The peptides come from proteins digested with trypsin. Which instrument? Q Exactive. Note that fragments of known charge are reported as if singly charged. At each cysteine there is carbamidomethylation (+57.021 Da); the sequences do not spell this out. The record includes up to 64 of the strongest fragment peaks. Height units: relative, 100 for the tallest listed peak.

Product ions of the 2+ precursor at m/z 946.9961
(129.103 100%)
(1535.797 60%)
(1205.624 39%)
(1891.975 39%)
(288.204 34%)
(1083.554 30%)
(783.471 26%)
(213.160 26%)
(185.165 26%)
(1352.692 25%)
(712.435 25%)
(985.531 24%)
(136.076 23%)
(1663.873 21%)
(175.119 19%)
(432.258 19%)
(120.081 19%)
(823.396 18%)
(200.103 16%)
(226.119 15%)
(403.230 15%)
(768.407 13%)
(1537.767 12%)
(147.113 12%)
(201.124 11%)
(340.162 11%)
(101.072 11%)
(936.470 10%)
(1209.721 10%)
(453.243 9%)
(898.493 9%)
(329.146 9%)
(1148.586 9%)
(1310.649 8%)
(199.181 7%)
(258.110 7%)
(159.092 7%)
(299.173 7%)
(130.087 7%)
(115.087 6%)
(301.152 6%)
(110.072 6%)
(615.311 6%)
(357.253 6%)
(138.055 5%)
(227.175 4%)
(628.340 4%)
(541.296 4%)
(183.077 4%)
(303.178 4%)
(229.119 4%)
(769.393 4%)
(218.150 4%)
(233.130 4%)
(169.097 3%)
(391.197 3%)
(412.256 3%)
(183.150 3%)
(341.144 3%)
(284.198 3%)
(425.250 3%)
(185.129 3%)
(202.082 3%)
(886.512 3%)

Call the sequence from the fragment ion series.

With a charge of 2+, the precursor at m/z 946.9961 amounts to 1891.978 Da as a neutral molecule.

Reading from the C-terminal end, the y series starts at water plus a proton (19.018):
y1 175.119: +156.101 = R
y2 288.204: +113.085 = L/I
y3 403.230: +115.026 = D
y? 712.435: +309.205 = residues not identified by this step
y? 783.471: +71.036 = A
y? 898.493: +115.022 = D
y? 985.531: +87.038 = S
y? 1148.586: +163.055 = Y
y? 1205.624: +57.038 = G
y? 1352.692: +147.068 = F
How far from the last y ion to MH+? 540.29 = residues not identified by this step

b series | from N-terminus | start H+ (1.007):
b2 213.160: +212.153 = a gap that could be L/I + V
b3 284.198: +71.038 = A
b4 412.256: +128.058 = Q
b5 541.296: +129.040 = E

Result: [gap 212.153]AQEFGYSDA[gap 309.205]DLR, incomplete where a mass is shown. Mass does not tell L from I, so L stands for either.

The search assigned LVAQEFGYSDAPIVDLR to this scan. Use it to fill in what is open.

LV weighs 212.152, for the gap of 212.153.
PIV weighs 309.205, for the gap of 309.205.
Peptide mass: 1891.968 Da (calculated).

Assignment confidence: 0.90
Interpreted peaks: 1205.624 -> y11, 288.204 -> y2, 783.471 -> y7, 213.160 -> b2, 185.165 -> a2, 1352.692 -> y12, 712.435 -> y6, 985.531 -> y9, 136.076 -> imm. Y, 175.119 -> y1, 120.081 -> imm. F, 403.230 -> y3, 101.072 -> imm. Q, 898.493 -> y8, 329.146 -> internal AQE, 1148.586 -> y10, 299.173 -> internal VAQ, 541.296 -> b5, 412.256 -> b4, 284.198 -> b3